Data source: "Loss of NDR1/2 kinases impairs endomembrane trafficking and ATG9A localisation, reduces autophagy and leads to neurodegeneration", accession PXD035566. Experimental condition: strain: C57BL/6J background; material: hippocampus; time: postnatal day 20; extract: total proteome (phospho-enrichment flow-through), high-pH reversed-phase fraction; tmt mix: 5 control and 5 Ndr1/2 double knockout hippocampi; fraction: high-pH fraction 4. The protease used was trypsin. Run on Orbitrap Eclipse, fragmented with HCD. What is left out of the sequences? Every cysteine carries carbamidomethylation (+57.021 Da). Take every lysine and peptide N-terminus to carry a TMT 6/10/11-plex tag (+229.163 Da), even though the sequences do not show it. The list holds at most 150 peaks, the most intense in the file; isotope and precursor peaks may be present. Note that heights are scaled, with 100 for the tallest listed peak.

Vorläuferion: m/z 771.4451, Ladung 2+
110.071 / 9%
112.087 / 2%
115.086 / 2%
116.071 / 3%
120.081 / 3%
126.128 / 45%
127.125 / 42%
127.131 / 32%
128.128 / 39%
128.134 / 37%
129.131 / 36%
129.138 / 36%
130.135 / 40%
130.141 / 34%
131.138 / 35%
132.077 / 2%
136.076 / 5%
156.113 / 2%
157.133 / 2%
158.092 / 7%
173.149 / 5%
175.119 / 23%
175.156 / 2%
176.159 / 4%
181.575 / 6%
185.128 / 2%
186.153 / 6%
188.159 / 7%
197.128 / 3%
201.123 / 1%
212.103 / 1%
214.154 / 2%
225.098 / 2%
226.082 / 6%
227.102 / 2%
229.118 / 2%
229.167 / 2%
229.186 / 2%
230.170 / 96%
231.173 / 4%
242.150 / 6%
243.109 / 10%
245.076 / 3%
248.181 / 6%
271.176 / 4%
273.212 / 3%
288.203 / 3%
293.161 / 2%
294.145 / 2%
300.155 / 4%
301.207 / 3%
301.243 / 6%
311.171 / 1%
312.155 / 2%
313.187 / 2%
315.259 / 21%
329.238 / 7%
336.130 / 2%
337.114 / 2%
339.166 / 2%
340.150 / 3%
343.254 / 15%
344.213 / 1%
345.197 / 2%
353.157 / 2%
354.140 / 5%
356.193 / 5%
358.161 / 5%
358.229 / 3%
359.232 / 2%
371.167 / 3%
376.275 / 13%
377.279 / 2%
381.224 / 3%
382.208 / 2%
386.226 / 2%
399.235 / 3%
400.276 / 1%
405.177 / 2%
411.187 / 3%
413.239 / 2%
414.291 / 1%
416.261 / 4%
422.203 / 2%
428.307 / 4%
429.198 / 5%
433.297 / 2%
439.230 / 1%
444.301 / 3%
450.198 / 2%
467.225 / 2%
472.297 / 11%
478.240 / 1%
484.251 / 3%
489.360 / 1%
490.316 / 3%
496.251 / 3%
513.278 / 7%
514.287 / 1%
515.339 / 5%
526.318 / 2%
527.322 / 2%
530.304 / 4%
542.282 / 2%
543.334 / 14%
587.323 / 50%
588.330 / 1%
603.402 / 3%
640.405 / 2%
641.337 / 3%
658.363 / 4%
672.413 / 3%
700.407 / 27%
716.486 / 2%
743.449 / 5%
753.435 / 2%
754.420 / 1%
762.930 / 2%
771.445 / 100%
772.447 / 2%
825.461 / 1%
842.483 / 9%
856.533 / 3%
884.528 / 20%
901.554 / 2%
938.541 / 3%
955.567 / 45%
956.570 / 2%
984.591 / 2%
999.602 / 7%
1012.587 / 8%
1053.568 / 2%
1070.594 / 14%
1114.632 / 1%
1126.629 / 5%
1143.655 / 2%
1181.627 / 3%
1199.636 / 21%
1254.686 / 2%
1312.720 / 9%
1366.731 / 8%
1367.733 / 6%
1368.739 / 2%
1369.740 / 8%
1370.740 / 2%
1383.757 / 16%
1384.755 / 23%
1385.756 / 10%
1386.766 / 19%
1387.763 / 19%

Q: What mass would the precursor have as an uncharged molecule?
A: 1540.876 Da, which is the difference m/z − 1.00728 multiplied by 2.

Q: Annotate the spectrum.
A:
imm. R-17: 112.09
reporter ion: 126.13
reporter ion: 127.13
reporter ion: 127.13
reporter ion: 128.13
reporter ion: 128.13
reporter ion: 129.13
reporter ion: 129.14
reporter ion: 130.14
reporter ion: 130.14
reporter ion: 131.14
int LA-28: 157.13
y1-17: 158.09
y1: 175.12
int LA: 185.13
int DL-28: 201.12
int LQ-28: 214.15
int DL: 229.12
intact tag: 230.17
intact tag M+1: 231.17
int LQ: 242.15
int QN: 243.11
int ED: 245.08
y2-17: 271.18
y2: 288.20
int DLA: 300.16
int ALQ: 313.19
a1: 315.26
int EDL-18: 340.15
b1: 343.25
int LQN: 356.19
int EDL: 358.16
int QNQ: 371.17
y6(2+): 386.23
y3-17: 399.24
int DLAL: 413.24
y3: 416.26
int EDLA: 429.20
a2: 444.30
b2: 472.30
int LQNQ: 484.25
y4-17: 513.28
y4: 530.30
b3: 587.32
b3 M+1: 588.33
y5-17: 641.34
y5: 658.36
a4: 672.41
b4: 700.41
b5-18: 753.44
y6-17: 754.42
precursor-17(2+): 762.93
precursor(2+): 771.45
y7-17: 825.46
y7: 842.48
a6: 856.53
b6: 884.53
y8-17: 938.54
y8: 955.57
y8 M+1: 956.57
a7: 984.59
b7: 1012.59
y9-17: 1053.57
y9: 1070.59
b8: 1126.63
y10-18: 1181.63
y10: 1199.64
b9: 1254.69

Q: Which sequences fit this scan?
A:
1) IEDLALQNQIR - 99%

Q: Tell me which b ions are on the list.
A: b1, b2, b3, b4, b6, b7, b8 and b9.

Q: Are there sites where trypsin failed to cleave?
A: Zero.